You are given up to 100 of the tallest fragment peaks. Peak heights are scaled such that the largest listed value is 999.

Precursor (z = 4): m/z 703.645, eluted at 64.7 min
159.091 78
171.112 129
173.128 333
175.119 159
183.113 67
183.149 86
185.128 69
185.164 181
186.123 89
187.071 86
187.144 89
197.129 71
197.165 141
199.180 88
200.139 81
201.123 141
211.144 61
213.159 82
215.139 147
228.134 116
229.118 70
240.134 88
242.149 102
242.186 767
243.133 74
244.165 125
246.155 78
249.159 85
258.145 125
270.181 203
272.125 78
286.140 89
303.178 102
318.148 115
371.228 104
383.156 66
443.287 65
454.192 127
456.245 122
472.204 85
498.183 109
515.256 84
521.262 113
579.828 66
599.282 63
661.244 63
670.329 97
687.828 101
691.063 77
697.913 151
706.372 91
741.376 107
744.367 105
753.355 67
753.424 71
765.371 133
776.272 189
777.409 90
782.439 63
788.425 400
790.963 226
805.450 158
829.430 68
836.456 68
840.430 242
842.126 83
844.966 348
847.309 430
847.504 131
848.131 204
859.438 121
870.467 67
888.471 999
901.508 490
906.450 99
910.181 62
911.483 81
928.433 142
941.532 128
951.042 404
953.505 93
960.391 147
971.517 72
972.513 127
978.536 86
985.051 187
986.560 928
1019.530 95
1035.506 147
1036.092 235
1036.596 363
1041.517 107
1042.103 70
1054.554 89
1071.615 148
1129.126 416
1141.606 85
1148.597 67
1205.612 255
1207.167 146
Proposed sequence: [Carbamidomethyl]-VIEGVDAVAVILGTRNKLEATTELSR [50%]; or something unlisted [50%]
Precursor neutral mass: 2810.551 Da
Fragment ions: 986.560 = y18(2+), 242.186 = a2, 901.508 = y16(2+), 1129.126 = y21(2+), 951.042 = y17(2+), 788.425 = y14(2+), 1036.596 = y19(2+) isotope, 844.966 = y15(2+), 1036.092 = y19(2+), 848.131 = y24(3+), 270.181 = b2, 175.119 = y1, 1071.615 = y20(2+), 1207.167 = y23(2+), 456.245 = b4, 741.376 = b7, 371.228 = a3, 242.149 = internal AVA, 906.450 = y8, 1019.530 = y9, 706.372 = y6, 777.409 = y7, 286.140 = internal EGV, 911.483 = b9, 272.125 = internal GVD, 691.063 = y19(3+), 836.456 = y15-NH3(2+)

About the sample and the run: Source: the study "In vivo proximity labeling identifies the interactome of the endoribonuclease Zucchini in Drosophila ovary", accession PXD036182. Species of origin: Drosophila melanogaster. Proteins were digested with trypsin. Instrument: Orbitrap Eclipse, HCD.